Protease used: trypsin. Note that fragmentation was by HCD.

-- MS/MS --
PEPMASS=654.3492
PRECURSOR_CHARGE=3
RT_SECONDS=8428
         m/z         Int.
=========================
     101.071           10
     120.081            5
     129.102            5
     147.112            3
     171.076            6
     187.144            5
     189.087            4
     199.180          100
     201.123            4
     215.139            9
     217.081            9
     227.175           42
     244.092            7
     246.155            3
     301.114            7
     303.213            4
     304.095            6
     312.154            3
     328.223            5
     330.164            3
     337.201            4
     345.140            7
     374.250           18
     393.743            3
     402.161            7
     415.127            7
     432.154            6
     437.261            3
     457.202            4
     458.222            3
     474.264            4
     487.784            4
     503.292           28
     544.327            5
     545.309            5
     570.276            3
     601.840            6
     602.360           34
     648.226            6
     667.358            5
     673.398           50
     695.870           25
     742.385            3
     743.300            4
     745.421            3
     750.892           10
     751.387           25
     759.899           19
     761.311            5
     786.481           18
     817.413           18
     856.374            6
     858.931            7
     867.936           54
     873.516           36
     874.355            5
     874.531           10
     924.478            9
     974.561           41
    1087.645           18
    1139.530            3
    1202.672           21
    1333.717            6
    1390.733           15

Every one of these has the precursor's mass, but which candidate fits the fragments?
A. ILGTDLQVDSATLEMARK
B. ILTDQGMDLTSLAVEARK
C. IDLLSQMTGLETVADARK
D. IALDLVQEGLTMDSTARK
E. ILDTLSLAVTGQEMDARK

Which one? B, ILTDQGMDLTSLAVEARK. Match counts for b and y ions: 6 for A, 27 for B, 4 for C, 4 for D and 7 for E.

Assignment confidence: near certain
Peak assignments: a2 at 199.180 | y16^2 at 867.936 | y6 at 673.398 | b2 at 227.175 | y9 at 974.561 | y8 at 873.516 | y5 at 602.360 | y4 at 503.292 | y14-NH3^2 at 751.387 | y13^2 at 695.870 | y11 at 1202.672 | y14^2 at 759.899 | y7 at 786.481 | y15^2 at 817.413 | y3 at 374.250 | y10 at 1087.645 | y13 at 1390.733 | imm Q at 101.071 | y14-H2O^2 at 750.892 | y17^2 at 924.478 | internal LT at 215.139 | internal TD at 217.081 | y16-H2O^2 at 858.931 | internal DQ at 244.092 | internal TDQ at 345.140 | internal DQG at 301.114 | internal TDQG at 402.161 | internal DQGM at 432.154 | y11^2 at 601.840 | internal TS-H2O at 171.076 | y12 at 1333.717 | internal GMD at 304.095 | b3 at 328.223 | y12^2 at 667.358 | y10^2 at 544.327 | internal LT-CO at 187.144 | y1-H2O at 129.102 | y2 at 303.213 | y6^2 at 337.201 | internal TS at 189.087 | internal SL at 201.123 | y9^2 at 487.784 | y1 at 147.112 | y8^2 at 437.261 | internal LTD at 330.164 | internal LTDQ at 458.222 | internal LTD-H2O at 312.154 | y7^2 at 393.743